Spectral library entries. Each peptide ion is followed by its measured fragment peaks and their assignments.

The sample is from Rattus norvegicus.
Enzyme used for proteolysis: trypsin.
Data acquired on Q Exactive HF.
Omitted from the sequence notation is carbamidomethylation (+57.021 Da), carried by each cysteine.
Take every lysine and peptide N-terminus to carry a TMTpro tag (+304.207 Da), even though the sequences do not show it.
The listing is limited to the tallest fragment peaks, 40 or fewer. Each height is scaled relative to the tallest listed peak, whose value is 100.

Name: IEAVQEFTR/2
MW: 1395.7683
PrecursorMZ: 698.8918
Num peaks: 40
110.071 2
120.081 4 imm. F
136.076 1
158.092 2 y(1)-17
175.119 9 y(1)
230.170 3
233.180 2
258.108 2
259.140 3 y(2)-17
276.166 1 y(2)
305.214 4 cleaved tag
323.225 2
390.303 3 a(1)
406.208 2 y(3)-17
418.298 6 b(1)
423.235 6 y(3)
451.320 3
547.341 5 b(2)
552.278 2 y(4)
618.377 9 b(3)
680.336 2 y(5)
717.446 8 b(4)
779.403 2 y(6)
845.504 4 b(5)
850.441 12 y(7)
974.548 6 b(6)
979.484 10 y(8)
1092.567 3
1121.614 1 b(7)
1149.590 1
1164.603 5
1167.612 4
1194.620 5
1218.614 13
1221.623 15
1235.636 95
1239.649 100
1265.638 15
1378.760 3
1396.774 84 precursor
Match confidence: almost certain

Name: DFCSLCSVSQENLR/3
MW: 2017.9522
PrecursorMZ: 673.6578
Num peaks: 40
110.071 15
116.016 8
120.081 33 imm. F
139.050 6
159.113 7
173.128 6
175.119 20 y(1)
216.098 5 int(SQ)
230.170 6
305.214 9 cleaved tag
323.225 10
402.246 11 y(3)
420.241 45 b(1)
451.320 9
531.288 13 y(4)
567.310 27 b(2)
584.337 8
636.331 38
659.347 17 y(5)
699.345 9 a(3)
705.353 22
723.363 16
727.341 33 b(3)
729.353 6 y(6)-17
746.379 100 y(6)
786.377 14 a(4)
790.442 6
796.362 58 b(4)-18
814.372 78 b(4)
845.447 29 y(7)
899.461 11 a(5)
909.445 11 b(5)-18
927.456 23 b(5)
932.479 66 y(8)
983.491 7
1075.486 6 y(9)-17
1092.510 66 y(9)
1156.510 10 b(7)-18
1184.600 7
1205.595 6 y(10)
Match confidence: almost certain